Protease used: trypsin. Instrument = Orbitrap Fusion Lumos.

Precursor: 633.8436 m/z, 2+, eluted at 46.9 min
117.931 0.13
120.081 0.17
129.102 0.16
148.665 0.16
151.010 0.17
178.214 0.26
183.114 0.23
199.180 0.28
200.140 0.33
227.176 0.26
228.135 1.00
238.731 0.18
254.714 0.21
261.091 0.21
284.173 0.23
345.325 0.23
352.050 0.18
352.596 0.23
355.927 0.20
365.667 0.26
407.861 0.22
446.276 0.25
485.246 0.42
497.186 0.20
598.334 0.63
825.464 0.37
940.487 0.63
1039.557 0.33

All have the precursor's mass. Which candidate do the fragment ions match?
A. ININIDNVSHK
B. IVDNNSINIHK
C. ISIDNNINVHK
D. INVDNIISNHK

D. Matched fragment ions of the b and y series: 3 for A, 2 for B, 1 for C and 7 for D.

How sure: firm, 99%
Interpreted peaks: 284.173: y2, 485.246: y4, 598.334: y5, 825.464: y7, 940.487: y8, 1039.557: y9, 228.135: b2, 129.102: y1-H2O, 200.140: a2, 199.180: internal II-CO, 227.176: internal II